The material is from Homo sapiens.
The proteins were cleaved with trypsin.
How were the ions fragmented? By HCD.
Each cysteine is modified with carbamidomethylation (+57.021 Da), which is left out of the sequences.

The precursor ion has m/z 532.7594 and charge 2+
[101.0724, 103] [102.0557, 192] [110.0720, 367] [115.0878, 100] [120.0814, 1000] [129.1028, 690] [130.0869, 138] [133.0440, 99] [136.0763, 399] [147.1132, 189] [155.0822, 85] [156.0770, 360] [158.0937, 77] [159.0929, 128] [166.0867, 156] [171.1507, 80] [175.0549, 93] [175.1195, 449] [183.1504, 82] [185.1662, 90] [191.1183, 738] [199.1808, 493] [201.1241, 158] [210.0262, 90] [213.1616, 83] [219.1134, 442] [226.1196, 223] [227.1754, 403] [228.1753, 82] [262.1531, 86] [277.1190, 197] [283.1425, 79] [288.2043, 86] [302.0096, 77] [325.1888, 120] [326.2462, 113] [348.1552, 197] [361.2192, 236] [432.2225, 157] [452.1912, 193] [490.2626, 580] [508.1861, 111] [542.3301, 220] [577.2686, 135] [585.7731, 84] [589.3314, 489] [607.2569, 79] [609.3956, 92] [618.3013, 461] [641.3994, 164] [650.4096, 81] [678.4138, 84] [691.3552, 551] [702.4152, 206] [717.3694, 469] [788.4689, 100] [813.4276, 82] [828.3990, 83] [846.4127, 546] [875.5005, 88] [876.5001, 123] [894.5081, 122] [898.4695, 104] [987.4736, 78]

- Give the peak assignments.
  175.1195 y1
432.2225 y3
618.3013 y4
717.3694 y5
846.4127 y6
219.1134 b2
348.1552 b3
158.0937 y1-17
828.3990 y6-18
191.1183 a2
101.0724 imm Q
102.0557 imm E
120.0814 imm F
159.0929 imm W

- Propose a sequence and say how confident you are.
  AFEVWQER (90%)